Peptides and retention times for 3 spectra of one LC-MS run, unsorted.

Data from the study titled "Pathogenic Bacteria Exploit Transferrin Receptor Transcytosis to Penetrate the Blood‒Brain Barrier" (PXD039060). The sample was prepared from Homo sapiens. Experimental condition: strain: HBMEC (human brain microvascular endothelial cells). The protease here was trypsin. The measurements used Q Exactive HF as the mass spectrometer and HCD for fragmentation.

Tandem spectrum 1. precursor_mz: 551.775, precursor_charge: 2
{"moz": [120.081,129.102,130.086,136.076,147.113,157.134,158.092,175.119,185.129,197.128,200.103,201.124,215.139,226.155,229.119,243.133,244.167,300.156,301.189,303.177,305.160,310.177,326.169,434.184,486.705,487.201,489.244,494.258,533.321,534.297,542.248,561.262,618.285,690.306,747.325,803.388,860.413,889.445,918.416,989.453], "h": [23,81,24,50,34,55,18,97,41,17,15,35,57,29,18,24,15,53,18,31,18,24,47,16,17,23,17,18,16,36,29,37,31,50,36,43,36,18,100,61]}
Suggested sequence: IADLEEEQR
Confidence: 99%
Could also be: none
Labelled peaks:
mz,ion
157.134,a2
158.092,y1-NH3
175.119,y1
185.129,b2
201.124,internal DL-CO
215.139,internal LE-CO
229.119,internal DL
243.133,internal LE
300.156,b3
303.177,y2
487.201,internal DLEE
561.262,y4
690.306,y5
803.388,y6
918.416,y7
989.453,y8
Eluted at 18.9 min

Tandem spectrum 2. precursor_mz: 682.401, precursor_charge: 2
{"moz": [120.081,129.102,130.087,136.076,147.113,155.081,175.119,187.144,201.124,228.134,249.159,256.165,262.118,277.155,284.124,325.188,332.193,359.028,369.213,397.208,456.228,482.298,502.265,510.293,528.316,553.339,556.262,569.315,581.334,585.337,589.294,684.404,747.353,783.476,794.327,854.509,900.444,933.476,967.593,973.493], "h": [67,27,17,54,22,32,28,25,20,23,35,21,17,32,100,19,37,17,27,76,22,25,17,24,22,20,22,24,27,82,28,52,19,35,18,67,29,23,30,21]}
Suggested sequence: PGELLAVVGPVGAGK
Confidence: 99%
Could also be: none
Labelled peaks:
mz,ion
129.102,y1-H2O
130.087,y1-NH3
147.113,y1
155.081,b2
228.134,internal VGA
256.165,internal VVG
284.124,b3
325.188,internal PVGA
332.193,y4
369.213,a4
397.208,b4
482.298,a5
510.293,b5
528.316,y6
553.339,a6
581.334,b6
585.337,y7
684.404,y8
783.476,y9
854.509,y10
967.593,y11
Eluted at 47.3 min

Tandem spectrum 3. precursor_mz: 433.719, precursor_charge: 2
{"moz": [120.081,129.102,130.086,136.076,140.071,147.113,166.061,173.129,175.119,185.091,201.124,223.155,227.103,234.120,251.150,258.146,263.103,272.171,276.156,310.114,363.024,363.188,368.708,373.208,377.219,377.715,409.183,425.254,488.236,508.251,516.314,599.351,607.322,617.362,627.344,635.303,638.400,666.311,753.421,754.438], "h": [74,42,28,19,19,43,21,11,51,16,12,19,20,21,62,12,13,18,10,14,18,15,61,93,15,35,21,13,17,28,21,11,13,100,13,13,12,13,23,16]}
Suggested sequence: LSTADMTK
Confidence: 95%
Could also be: none
Labelled peaks:
mz,ion
129.102,y1-H2O
130.086,y1-NH3
147.113,y1
173.129,a2
201.124,b2
373.208,b4
488.236,b5
666.311,y6
Eluted at 16.5 min